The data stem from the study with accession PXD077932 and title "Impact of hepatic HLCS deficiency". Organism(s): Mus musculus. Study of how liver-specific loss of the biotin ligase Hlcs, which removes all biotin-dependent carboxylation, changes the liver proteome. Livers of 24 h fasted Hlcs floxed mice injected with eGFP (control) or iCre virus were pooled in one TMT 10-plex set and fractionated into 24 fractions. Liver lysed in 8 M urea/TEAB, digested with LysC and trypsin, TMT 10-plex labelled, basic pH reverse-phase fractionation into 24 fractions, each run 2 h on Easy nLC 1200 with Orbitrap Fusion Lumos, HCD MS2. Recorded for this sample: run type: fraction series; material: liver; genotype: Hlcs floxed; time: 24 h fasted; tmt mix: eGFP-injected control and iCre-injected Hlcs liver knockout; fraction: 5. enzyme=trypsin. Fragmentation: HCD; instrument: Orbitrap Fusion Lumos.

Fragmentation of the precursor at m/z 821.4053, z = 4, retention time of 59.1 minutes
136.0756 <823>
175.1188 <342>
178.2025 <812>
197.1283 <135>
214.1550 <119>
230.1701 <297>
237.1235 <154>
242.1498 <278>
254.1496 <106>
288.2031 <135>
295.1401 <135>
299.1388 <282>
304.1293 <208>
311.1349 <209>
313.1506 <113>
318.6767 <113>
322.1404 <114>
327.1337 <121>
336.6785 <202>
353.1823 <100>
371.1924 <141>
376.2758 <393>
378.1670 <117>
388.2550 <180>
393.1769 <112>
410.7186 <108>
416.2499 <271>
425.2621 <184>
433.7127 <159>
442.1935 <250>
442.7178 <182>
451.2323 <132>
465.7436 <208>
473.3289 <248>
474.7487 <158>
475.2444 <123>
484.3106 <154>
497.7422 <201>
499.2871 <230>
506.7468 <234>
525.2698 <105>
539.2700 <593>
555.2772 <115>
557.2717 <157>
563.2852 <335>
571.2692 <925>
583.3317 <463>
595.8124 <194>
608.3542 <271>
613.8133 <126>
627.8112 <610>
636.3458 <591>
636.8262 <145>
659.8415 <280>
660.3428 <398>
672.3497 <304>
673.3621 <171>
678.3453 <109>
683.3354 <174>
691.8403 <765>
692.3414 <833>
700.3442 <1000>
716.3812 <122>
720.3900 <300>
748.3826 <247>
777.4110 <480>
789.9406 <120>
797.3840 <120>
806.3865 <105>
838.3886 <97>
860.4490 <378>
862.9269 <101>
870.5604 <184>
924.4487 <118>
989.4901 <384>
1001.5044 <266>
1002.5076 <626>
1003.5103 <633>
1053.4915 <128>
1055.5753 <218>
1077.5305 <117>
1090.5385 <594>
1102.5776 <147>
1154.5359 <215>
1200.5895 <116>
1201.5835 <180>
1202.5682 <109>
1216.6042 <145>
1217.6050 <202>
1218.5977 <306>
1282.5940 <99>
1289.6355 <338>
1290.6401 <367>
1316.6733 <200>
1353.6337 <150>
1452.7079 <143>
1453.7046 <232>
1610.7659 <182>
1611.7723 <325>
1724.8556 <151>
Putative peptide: (tmt)-WM(ox)HPSQELQIIGTYAQTEM(ox)GHGTHLR - 99%
Mods: a TMT 6/10/11-plex tag on the N-terminus, oxidation on M2 and oxidation on M19 | Elemental formula: C140[13C]4H221N40[15N]O43S2 | Calculated monoisotopic mass: 3281.5913 Da | Explained intensity: 60% | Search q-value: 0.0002 | Protein's organism: Mus musculus
Ion assignments:
136.0756	Imm-Y
175.1188	y1
230.1701	cleaved tag
288.2031	y2
295.1401	internal PSQ-H2O
304.1293	internal GTY-H2O
313.1506	internal PSQ
322.1404	internal GTY
353.1823	internal QEL-H2O
371.1924	internal QEL
388.2550	a1
393.1769	internal GTYA
416.2499	b1
425.2621	y3
433.7127	b5-H2O²⁺
442.1935	internal PSQE
442.7178	b5²⁺
497.7422	b6-H2O²⁺
499.2871	b2-CH4SO
506.7468	b6²⁺
555.2772	internal PSQEL
563.2852	b2
571.2692	b7²⁺
583.3317	y5
627.8112	b8²⁺
636.3458	b3-CH4SO
672.3497	a3
683.3354	internal PSQELQ
691.8403	b9²⁺
692.3414	b9²⁺ 13C
700.3442	b3
720.3900	y6
748.3826	b10²⁺
777.4110	y7
860.4490	y8-CH4SO
924.4487	y8
989.4901	y9-CH4SO
1053.4915	y9
1077.5305	b7-CH4SO
1090.5385	y10-CH4SO
1154.5359	y10
1218.5977	y11-CH4SO
1282.5940	y11
1289.6355	y12-CH4SO
1290.6401	y12-CH4SO 13C
1353.6337	y12
1452.7079	y13-CH4SO
1453.7046	y13-CH4SO 13C
1610.7659	y15-CH4SO
1611.7723	y15-CH4SO 13C